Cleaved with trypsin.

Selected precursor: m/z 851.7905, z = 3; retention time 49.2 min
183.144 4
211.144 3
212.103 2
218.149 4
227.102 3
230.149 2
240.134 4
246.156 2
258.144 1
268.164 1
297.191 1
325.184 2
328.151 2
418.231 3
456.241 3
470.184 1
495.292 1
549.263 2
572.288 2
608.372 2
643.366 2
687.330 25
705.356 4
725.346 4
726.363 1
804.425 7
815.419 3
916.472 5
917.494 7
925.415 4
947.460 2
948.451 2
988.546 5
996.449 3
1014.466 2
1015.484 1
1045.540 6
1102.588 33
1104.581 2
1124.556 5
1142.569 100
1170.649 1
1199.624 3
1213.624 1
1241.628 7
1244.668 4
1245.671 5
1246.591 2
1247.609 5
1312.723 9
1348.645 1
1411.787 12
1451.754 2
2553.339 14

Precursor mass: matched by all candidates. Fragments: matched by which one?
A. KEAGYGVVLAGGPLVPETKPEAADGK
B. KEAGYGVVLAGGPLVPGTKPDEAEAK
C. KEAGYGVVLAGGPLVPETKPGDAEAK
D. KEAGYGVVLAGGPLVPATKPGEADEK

C - KEAGYGVVLAGGPLVPETKPGDAEAK.

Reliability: confident
Peak annotations: 1142.57: y11; 1102.59: b12; 687.33: y7; 2553.34: precursor; 1411.79: b15; 1312.72: b14; 917.49: b9; 804.43: b8; 1241.63: y12; 1124.56: y11-18; 988.55: b10; 916.47: y9; 705.36: b7; 218.15: y2; 240.13: b2-18; 418.23: y4; 815.42: y8; 211.14: internal PL; 1199.62: b13; 227.10: internal PE; 456.24: internal PETK; 230.15: a2; 1451.75: y14; 325.18: internal GGPL; 549.26: b5; 328.15: internal PET; 212.10: internal GGP; 1104.58: y23-17^2; 258.14: b2; 470.18: internal PGDAE; 268.16: internal GPL